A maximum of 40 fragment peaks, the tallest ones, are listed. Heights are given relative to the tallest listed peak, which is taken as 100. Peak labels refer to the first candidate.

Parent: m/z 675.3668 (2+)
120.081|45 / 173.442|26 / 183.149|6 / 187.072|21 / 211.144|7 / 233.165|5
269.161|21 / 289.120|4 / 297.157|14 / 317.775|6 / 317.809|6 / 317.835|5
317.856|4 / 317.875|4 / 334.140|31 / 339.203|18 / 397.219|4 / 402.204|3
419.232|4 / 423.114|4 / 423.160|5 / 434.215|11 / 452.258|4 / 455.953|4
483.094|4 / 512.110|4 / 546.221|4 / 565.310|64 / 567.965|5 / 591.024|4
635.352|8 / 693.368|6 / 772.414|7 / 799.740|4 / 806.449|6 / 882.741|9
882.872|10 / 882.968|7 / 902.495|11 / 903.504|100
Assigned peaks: y2 = 269.161, y3 = 397.219, y5 = 565.310, y6 = 693.368, y7 = 806.449, y8 = 903.504, y8^2+ = 452.258, b2 = 187.072, b3 = 334.140, int LP-CO = 183.149, int LP = 211.144, int QPA = 297.157, int PIQ = 339.203, int PAQH = 434.215, int PIQPAQ = 635.352, Imm-F = 120.081
Peptide candidates:
* GEFLPIQPAQHI 0.99
Modified residues: none | Matched intensity: 71% | Bond coverage: 8 of 11 | Source protein: Nuclear factor erythroid 2-related factor 2 (NFE2L2, Q16236) | Protein positions: 81-92 | Organism: Homo sapiens | Neutral mass: 1348.719 Da

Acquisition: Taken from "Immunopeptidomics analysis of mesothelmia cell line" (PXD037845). The sample comes from Homo sapiens. No enzymatic digestion preceded the measurement of these peptides. The measurements were made on Orbitrap Fusion.